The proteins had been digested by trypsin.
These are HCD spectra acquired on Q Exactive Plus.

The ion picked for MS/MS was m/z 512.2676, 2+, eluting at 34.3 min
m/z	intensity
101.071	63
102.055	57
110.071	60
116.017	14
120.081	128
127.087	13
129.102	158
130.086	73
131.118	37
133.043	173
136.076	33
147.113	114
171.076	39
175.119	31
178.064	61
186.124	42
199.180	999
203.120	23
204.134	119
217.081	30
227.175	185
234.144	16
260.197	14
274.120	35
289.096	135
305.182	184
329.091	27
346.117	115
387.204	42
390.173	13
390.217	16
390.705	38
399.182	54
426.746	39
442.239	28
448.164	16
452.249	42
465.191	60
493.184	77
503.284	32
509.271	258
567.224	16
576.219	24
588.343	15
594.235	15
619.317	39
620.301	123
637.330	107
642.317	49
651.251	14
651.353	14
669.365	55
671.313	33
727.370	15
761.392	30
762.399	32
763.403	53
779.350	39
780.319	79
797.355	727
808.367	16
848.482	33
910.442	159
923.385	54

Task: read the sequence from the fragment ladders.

For precursor m/z 512.2676 and charge 2+: neutral mass 1022.521 Da.

y series, C-terminal residue first, counted from water plus a proton (19.018):
y1 147.113: +128.095 = K
y2 204.134: +57.021 = G
y3 305.182: +101.048 = T
y4 452.249: +147.067 = F
y5 509.271: +57.022 = G
y6 637.330: +128.059 = Q
y7 797.355: +160.025 = C(+57.02)
y8 910.442: +113.087 = L/I
From the last y ion to the whole peptide (MH+): 113.09 = L/I

Stepping through the b ions from the N-terminus, beginning from a proton (1.007):
b2 227.175: +226.168 = a mass that would fit L/I + L/I
b3 387.204: +160.029 = C(+57.02)

The assignment is IIC[+57.0215]QGFTGK, and calculation gives its mass as 1022.522 Da. Caveat: nothing in these steps tells L from I.

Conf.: 99%
Peak annotations:
* 147.113 = y1
* 204.134 = y2
* 305.182 = y3
* 452.249 = y4
* 509.271 = y5
* 637.330 = y6
* 797.355 = y7
* 399.182 = y7++
* 910.442 = y8
* 227.175 = b2
* 387.204 = b3
* 129.102 = y1-H2O
* 130.086 = y1-NH3
* 186.124 = y2-H2O
* 619.317 = y6-H2O
* 620.301 = y6-NH3
* 779.350 = y7-H2O
* 390.173 = y7-H2O++
* 199.180 = a2
* 274.120 = int. IC[+57.0215]
* 289.096 = int. C[+57.0215]Q
* 346.117 = int. C[+57.0215]QG
* 493.184 = int. C[+57.0215]QGF
* 101.071 = imm(Q)
* 120.081 = imm(F)
* 133.043 = imm(C(cam))